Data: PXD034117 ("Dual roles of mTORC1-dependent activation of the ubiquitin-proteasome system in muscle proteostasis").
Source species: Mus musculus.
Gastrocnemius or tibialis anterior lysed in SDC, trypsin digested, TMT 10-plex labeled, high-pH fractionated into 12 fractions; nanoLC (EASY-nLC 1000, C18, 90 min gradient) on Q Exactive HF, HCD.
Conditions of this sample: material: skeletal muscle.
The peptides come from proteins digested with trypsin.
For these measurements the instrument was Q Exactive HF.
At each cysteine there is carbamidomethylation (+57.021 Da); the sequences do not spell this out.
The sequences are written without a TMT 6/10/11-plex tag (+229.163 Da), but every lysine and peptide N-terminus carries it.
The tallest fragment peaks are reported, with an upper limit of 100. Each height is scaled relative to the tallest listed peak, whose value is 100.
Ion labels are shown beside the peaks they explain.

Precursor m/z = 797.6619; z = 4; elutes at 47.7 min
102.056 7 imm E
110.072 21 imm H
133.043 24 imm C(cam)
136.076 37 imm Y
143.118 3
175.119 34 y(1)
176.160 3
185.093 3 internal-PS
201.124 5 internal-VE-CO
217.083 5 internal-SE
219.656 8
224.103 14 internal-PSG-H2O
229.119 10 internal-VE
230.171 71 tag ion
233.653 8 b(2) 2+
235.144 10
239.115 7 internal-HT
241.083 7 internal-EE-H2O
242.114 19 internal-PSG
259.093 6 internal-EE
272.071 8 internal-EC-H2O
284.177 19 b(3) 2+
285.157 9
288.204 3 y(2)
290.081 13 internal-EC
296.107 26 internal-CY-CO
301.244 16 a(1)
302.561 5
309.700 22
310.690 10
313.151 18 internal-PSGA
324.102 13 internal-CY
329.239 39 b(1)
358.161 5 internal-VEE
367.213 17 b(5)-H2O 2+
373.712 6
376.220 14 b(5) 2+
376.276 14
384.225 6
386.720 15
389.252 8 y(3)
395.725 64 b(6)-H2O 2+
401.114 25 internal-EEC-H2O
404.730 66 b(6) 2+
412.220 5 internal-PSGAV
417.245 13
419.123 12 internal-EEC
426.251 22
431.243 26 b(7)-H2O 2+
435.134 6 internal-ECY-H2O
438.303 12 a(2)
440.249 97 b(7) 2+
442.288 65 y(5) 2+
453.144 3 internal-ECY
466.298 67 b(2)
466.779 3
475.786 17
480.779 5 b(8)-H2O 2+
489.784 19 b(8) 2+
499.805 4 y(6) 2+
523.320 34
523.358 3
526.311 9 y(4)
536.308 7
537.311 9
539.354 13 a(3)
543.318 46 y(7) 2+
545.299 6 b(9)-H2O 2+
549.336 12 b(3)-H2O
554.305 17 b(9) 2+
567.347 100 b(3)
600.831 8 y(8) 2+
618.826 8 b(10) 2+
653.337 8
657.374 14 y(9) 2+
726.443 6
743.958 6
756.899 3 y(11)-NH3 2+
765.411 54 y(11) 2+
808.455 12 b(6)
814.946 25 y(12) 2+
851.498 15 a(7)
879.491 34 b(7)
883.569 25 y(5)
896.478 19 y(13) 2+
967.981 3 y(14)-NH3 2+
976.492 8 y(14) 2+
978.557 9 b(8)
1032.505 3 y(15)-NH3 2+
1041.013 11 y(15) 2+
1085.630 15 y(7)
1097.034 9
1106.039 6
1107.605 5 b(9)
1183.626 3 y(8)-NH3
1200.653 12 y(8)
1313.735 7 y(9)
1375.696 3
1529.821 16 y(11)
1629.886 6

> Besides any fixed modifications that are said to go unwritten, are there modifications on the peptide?
No, none.

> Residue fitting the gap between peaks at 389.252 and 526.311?
Gap of 137.059 observed, consistent with residue mass 137.059 for histidine (H).

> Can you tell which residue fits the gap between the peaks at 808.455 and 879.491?
Spacing 71.036 -> alanine (A), residue mass 71.037.

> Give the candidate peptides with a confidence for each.
VHTPSGAVEECYVSELDSDKHTIR
P(correct): 0.99
Alternatives: none close